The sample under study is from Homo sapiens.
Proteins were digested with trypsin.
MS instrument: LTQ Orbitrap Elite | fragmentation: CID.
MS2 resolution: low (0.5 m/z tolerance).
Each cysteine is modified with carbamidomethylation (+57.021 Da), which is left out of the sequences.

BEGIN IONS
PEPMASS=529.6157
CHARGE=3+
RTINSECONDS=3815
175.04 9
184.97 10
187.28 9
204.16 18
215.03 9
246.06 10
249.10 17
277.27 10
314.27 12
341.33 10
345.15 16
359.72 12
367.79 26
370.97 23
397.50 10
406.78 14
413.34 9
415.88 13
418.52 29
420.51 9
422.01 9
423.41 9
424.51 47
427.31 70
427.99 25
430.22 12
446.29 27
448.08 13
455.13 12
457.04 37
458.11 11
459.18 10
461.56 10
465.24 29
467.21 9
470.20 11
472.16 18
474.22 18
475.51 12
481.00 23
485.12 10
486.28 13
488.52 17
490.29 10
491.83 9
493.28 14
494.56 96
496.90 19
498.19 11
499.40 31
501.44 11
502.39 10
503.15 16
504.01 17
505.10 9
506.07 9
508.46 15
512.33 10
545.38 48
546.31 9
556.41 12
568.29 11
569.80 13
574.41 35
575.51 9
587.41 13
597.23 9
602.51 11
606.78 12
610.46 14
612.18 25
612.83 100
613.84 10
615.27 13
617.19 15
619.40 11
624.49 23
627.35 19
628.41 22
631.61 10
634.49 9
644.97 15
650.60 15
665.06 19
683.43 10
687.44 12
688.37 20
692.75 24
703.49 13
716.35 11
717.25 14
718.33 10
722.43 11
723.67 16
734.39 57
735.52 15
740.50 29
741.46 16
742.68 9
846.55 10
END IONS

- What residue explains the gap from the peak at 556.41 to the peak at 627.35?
  Gap: 70.94 | Match: alanine (A) | Residue mass: 71.04

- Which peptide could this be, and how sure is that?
  QLSNLALLCQNQGK - 99%

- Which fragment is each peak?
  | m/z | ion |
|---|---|
| 204.16 | y2+ |
| 446.29 | y4+ |
| 574.41 | y5+ |
| 734.39 | y6+ |
| 424.51 | y7++ |
| 481.00 | y8++ |
| 556.41 | b5+ |
| 627.35 | b6+ |
| 740.50 | b7+ |
| 370.97 | b7++ |
| 427.31 | b8++ |
| 628.41 | b11++ |
| 716.35 | y6-H2O+ |
| 314.27 | y3-H2O+ or b6++ |
| 575.51 | y5+ iso1 |
| 735.52 | y6+ iso1 |
| 741.46 | b7+ iso1 |

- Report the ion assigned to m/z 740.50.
  The peak at m/z 740.50 comes from b7+, that is, the first 7 residues (QLSNLAL), charge 1+.

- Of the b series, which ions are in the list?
  b5, b6, b7, b8 and b11.

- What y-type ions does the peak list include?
  y2, y4, y5, y6, y7 and y8.